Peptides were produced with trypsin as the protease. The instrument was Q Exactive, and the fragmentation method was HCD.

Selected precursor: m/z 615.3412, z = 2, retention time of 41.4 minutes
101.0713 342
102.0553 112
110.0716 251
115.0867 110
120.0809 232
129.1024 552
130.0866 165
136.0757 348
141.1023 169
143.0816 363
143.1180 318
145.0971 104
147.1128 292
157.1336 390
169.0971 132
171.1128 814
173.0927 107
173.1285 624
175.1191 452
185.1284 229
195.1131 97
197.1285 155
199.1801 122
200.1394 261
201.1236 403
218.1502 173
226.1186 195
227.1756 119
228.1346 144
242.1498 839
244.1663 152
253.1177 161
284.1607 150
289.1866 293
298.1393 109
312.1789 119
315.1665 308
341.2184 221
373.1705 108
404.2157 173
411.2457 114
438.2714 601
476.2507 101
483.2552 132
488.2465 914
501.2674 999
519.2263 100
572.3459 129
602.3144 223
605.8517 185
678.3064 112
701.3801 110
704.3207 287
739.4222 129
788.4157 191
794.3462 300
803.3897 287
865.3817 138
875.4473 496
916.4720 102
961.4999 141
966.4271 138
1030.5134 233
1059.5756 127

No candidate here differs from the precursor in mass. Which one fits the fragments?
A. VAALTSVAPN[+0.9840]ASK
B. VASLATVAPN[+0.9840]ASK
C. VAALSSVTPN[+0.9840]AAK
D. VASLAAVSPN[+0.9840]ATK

C
Per candidate, the matched b and y ions number 5 for A, 4 for B, 12 for C and 4 for D.

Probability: 0.99
What each peak is:
147.1128 y1+ +K
218.1502 y2+ +A
289.1866 y3+ +A
404.2157 y4+ +N[+0.9840]
501.2674 y5+ +P
602.3144 y6+ +T
701.3801 y7+ +V
788.4157 y8+ +S
875.4473 y9+ +S
1059.5756 y11+ +AL
171.1128 b2+ +VA
242.1498 b3+ +A
129.1024 y1-H2O+
130.0866 y1-NH3+
200.1394 y2-H2O+
201.1236 y2-NH3+
143.1180 a2+